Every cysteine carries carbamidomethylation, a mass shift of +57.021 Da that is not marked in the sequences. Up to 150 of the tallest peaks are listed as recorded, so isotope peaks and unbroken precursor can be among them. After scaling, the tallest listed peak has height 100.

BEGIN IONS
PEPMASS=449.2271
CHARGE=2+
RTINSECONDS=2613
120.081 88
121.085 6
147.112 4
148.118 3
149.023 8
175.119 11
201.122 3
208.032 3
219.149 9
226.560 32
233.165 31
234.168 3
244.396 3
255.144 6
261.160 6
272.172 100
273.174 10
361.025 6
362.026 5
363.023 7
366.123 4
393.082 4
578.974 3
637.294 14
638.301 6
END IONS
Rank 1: FLSYDPR
Assignment confidence: 80%
Peak assignments:
120.08 imm. F
121.09 imm. F+i
175.12 y1
201.12 int. LS
233.17 a2
234.17 a2+i
255.14 y2-NH3
261.16 b2
272.17 y2
273.17 y2+i
637.29 y5
638.30 y5+i

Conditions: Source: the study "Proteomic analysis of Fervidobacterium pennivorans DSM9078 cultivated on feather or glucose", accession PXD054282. Sample origin: Fervidobacterium pennivorans DSM 9078. Sample details: strain: DSM 9078; genome: CP003260. Proteins were subjected to digestion with trypsin. What were the spectra measured on? Orbitrap Exploris 480.